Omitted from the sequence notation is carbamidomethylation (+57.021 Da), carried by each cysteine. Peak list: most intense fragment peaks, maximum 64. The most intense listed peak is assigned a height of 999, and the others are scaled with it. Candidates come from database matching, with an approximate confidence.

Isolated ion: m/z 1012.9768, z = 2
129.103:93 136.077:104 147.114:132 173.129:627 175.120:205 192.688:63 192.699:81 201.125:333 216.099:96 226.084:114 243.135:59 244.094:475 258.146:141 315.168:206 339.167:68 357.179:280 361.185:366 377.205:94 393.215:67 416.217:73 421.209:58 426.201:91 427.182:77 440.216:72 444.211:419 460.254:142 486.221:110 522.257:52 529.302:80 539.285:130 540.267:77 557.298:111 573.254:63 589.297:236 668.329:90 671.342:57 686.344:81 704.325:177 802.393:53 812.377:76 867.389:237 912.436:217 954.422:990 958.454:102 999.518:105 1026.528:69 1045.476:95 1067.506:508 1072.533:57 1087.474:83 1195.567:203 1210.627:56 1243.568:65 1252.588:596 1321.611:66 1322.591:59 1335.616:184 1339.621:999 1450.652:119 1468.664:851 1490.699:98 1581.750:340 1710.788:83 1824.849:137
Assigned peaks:
1339.621	y_12
954.422	y_8
1468.664	y_13
173.129	a_2
1252.588	y_11
1067.506	y_9
244.094	NE internal
444.211	b_4
361.185	y_3
1581.750	y_14
201.125	b_2
357.179	NEL internal
867.389	y_7
589.297	y_5
315.168	b_3
175.120	y_1
1195.567	y_10
704.325	y_6
460.254	y_4
1824.849	y_16
539.285	b_5-H2O
1450.652	y_13-H2O
226.084	NE-H2O internal
557.298	b_5
486.221	NELE internal
136.077	immonium Y
958.454	b_9
216.099	NE-CO internal
426.201	b_4-H2O
668.329	b_6-H2O
1710.788	y_15
686.344	b_6
529.302	a_5
427.182	b_4-NH3
540.267	b_5-NH3
812.377	b_8-H2O
416.217	a_4
339.167	NEL-H2O internal
243.135	EL internal
1322.591	y_12-NH3
Best match: TVNELESGQISYDEVGER
Confidence in the match: 99%
Theoretical neutral mass: 2023.9334 Da; Mass error: +2.8 ppm; Intensity explained: 83%; Backbone bonds with an ion: 15 of 17; Species: Homo sapiens; Observed mass: 2023.939 Da; Order taken from the database: T1-V2, G16-E17

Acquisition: Material from Homo sapiens was analysed. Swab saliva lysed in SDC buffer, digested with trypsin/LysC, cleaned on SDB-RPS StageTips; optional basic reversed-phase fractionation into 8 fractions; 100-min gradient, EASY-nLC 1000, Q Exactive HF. Recorded for this sample: material: saliva; clinical group: healthy; fraction: 1. How were the ions fragmented? By HCD.